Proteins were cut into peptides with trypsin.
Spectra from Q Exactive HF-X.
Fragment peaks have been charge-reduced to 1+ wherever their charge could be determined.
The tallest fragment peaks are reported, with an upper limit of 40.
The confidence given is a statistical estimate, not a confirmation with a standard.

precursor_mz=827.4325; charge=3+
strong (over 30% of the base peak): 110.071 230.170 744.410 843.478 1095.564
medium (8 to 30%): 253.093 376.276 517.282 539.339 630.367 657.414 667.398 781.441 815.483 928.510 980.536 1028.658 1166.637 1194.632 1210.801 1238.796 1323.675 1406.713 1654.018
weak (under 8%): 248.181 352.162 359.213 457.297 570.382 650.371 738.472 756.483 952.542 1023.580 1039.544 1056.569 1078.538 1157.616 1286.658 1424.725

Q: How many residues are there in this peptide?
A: 17 residues in total.

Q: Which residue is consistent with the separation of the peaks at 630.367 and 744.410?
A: It works out to 114.043, which fits asparagine (N) (residue mass 114.043).

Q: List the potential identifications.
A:
* [TMT6plex]-EGTINVHDVETQFNQYK[TMT6plex] (99%)

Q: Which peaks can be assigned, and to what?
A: y1 +K[TMT6plex] 376.276; y2 +Y 539.339; y3 +Q 667.398; y4 +N 781.441; y5 +F 928.510; y6 +Q 1056.569; y7 +T 1157.616; y8 +E 1286.658; b1 +[TMT6plex]-E 359.213; b3 +GT 517.282; b4 +I 630.367; b5 +N 744.410; b6 +V 843.478; b7 +H 980.536; b8 +D 1095.564; b9 +V 1194.632; b10 +E 1323.675; b11 +T 1424.725; y3-NH3 650.371; y6-NH3 1039.544; b8-NH3 1078.538; b11-H2O 1406.713; a6 815.483; a7 952.542; a9 1166.637; internal-HD 253.093; internal-VHD 352.162; imm(H) 110.071; cleaved tag 230.170

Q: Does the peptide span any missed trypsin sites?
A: The peptide contains none.

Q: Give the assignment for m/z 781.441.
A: The ion y4 accounts for m/z 781.441: the last 4 residues (NQYK), charge 1+.